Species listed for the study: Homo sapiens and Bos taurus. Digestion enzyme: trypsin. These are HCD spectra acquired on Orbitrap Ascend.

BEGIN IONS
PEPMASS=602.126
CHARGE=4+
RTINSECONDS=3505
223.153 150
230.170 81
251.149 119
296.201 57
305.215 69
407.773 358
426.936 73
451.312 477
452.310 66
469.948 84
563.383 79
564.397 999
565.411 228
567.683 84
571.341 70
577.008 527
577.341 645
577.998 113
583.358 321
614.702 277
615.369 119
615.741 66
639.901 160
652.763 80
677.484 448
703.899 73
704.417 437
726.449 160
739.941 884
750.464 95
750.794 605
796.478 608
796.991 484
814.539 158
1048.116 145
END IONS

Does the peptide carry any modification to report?
Yes, record a TMTpro tag on the N-terminus, a TMTpro tag on K2 and a TMTpro tag on K14.

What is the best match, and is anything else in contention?
[TMTpro]-LK[TMTpro]GSGNLEAIHIIK[TMTpro] 0.99

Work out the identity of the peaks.
223.153 int IH-CO, 251.149 int IH, 407.773 y4++, 451.312 y1, 564.397 y2, 577.008 b11+++, 577.341 b11+++ 13C, 583.358 b6++, 614.702 b12+++, 639.901 b7++, 677.484 y3, 704.417 b8++, 739.941 b9++, 796.478 b10++, 814.539 y4